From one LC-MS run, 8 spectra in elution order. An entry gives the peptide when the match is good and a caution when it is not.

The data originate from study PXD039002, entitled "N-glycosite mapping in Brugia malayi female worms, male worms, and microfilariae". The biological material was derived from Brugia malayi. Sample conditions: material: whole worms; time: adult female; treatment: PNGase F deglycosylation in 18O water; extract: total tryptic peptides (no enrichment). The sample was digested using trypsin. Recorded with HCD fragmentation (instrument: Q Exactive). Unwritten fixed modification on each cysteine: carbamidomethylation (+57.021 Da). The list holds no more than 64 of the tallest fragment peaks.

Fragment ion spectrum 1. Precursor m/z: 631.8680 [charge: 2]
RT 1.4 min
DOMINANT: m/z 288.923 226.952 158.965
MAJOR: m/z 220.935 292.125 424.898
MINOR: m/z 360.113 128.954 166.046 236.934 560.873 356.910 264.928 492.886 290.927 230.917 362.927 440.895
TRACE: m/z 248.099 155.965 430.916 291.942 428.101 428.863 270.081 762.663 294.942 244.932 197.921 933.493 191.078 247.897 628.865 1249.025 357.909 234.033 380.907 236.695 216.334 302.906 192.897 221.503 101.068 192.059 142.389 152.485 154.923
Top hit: unknown

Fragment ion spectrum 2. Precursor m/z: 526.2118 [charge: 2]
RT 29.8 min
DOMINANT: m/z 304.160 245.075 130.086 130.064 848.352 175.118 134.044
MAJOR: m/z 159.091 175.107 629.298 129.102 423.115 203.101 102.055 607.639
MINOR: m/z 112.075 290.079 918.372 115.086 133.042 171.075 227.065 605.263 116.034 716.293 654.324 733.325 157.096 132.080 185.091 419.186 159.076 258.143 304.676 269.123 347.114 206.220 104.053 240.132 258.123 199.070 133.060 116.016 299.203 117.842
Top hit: KENAWCED (35%)
Annotated peaks:
245.075 y2-H2O
134.044 y1
159.091 imm. W
629.298 b5
423.115 y3
102.055 imm. E
918.372 b7
133.042 imm. C(cam)
116.034 y1-H2O
258.143 b2
240.132 b2-H2O

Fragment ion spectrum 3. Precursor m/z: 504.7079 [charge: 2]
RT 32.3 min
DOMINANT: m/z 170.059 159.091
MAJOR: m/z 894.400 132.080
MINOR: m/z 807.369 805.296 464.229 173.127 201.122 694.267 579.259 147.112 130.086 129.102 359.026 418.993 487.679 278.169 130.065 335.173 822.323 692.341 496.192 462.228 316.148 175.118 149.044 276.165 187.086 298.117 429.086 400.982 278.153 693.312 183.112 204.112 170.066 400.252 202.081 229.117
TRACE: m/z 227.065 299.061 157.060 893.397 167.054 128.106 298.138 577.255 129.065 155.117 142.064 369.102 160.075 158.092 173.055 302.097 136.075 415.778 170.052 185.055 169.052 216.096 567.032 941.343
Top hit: WQDEDGMK (90%)
Calculated mass: 1007.4018 Da
Share of listed intensity explained: 28%
Annotated peaks:
159.091 imm. W
805.296 y7-NH3
694.267 y6
147.112 y1
130.086 y1-NH3
129.102 y1-H2O
335.173 y3
822.323 y7
496.192 precursor-NH3(2+)
298.117 b2-NH3
278.153 y2
302.097 int(EDG)

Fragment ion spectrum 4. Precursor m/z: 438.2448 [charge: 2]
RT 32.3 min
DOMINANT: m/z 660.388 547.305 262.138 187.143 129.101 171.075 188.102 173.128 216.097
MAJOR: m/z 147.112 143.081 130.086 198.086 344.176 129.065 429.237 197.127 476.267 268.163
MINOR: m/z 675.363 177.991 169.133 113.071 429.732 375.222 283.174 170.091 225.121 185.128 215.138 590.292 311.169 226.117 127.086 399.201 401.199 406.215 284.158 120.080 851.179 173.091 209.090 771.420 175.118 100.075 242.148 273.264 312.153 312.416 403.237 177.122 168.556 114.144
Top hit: NTIATIDK (98%)
Calculated mass: 874.4760 Da
Share of listed intensity explained: 61%
Annotated peaks:
660.388 y6
547.305 y5
262.138 y2
187.143 int(TI-CO)
129.101 y1-H2O
188.102 a2
216.097 b2
147.112 y1
130.086 y1-NH3
198.086 b2-H2O
429.237 precursor-H2O(2+)
197.127 int(TI-H2O)
476.267 y4
429.732 precursor-NH3(2+)
375.222 y3
185.128 int(IA)
215.138 int(TI)
311.169 b3-H2O
401.199 int(ATID)
173.091 int(AT)
312.153 b3-NH3

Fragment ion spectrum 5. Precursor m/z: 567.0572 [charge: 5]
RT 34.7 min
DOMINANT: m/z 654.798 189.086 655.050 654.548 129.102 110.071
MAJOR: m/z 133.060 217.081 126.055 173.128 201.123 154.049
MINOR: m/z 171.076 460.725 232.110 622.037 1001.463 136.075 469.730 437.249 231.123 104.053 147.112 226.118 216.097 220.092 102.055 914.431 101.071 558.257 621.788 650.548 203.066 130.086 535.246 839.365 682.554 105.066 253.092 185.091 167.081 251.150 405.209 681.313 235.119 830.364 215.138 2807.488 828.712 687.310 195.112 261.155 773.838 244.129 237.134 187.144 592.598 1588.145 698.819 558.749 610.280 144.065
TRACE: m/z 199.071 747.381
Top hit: SEMSQLHDKHQNDLDDEKEQYNK (90%)
Calculated mass: 2830.2464 Da
Share of listed intensity explained: 37%
Annotated peaks:
189.086 a2
129.102 y1-H2O
110.071 imm. H
217.081 b2
460.725 y7-H2O(2+)
136.075 imm. Y
469.730 y7(2+)
104.053 imm. M
147.112 y1
102.055 imm. E
101.071 imm. Q
130.086 y1-NH3
535.246 y4-NH3
405.209 y6(2+)
681.313 y5
828.712 y20(3+)
261.155 y2
244.129 y2-NH3
592.598 y14(3+)
199.071 b2-H2O

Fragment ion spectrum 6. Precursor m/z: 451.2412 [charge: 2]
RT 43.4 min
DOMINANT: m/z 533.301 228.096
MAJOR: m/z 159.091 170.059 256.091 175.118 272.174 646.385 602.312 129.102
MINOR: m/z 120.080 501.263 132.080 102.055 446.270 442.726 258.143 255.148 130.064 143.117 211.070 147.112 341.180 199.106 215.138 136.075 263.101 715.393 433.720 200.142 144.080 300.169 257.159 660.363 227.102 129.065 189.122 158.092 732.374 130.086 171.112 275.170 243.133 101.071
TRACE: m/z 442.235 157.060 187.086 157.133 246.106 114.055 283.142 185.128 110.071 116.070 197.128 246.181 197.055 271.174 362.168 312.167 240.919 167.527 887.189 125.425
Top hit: WLTPEQK (95%)
Calculated mass: 900.4705 Da
Share of listed intensity explained: 30%
Annotated peaks:
159.091 imm. W
272.174 a2
602.312 y5
129.102 y1-H2O
501.263 y4
102.055 imm. E
442.726 precursor-NH3(2+)
258.143 y2-NH3
147.112 y1
715.393 y6
300.169 b2
257.159 y2-H2O
130.086 y1-NH3
275.170 y2
101.071 imm. Q
442.235 precursor-H2O(2+)

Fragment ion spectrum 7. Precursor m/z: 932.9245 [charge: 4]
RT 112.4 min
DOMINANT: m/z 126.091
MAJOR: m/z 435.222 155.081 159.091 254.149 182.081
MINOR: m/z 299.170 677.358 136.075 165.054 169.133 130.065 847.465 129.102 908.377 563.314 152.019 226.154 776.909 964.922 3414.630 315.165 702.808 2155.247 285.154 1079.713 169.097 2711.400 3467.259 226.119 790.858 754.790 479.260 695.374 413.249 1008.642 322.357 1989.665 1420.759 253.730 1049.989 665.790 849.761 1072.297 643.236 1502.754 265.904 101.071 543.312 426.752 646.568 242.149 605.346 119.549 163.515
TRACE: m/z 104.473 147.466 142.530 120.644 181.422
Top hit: unknown

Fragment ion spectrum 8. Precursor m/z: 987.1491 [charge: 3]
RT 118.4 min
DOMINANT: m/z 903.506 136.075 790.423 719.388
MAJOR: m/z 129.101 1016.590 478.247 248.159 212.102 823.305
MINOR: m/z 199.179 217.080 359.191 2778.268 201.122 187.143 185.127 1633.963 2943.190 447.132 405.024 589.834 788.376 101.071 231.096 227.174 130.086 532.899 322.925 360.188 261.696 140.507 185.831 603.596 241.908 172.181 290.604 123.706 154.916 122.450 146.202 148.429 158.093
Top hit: YKDEDGDYITLADDTDLLLALQTETK (90%)
Calculated mass: 2958.4234 Da
Share of listed intensity explained: 67%
Annotated peaks:
903.506 y8
136.075 imm. Y
790.423 y7
719.388 y6
129.101 y1-H2O
1016.590 y9
478.247 y4
248.159 y2
823.305 b7
199.179 int(LL-CO)
217.080 int(DT)
359.191 y3-H2O
185.127 int(LA)
447.132 int(DDTD)
101.071 imm. Q
231.096 int(TE)
227.174 int(LL)
130.086 y1-NH3